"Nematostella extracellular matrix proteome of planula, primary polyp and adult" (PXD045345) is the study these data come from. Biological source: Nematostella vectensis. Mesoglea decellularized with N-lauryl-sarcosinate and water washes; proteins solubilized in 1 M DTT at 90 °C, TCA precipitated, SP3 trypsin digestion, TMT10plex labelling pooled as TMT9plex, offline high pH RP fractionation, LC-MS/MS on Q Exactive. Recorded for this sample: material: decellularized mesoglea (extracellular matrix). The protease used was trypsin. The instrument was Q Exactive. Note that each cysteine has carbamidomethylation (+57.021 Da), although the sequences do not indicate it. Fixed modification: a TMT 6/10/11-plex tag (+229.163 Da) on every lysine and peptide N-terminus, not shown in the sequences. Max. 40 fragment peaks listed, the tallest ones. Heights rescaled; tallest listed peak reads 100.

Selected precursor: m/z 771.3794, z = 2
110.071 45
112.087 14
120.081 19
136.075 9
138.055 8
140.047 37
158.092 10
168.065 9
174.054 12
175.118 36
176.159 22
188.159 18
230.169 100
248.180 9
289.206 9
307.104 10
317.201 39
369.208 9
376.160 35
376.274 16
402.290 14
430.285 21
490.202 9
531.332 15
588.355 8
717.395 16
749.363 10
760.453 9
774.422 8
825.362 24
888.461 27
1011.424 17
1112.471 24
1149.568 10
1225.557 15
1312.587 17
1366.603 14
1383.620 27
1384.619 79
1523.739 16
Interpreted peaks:
230.169	cleaved tag
317.201	b1
175.118	y1
376.160	y2-17
888.461	b7
825.362	y6
1112.471	y9
430.285	b2
120.081	F immonium
1011.424	y8
717.395	b5
1225.557	y10
531.332	b3
402.290	a2
112.087	R-17 immonium
1149.568	b9
158.092	y1-17
289.206	a1
490.202	y3-17
588.355	b4
774.422	b6
Matches:
1) SLTGEGNFNW[Dioxidation]R (90%)
Modified residues: dioxidation on W10
Formula: C64[13C]4H101N18[15N]O22
Taxon: Nematostella vectensis
Observed mass: 1540.744 Da
Order not fixed by the main ion series: F8-N9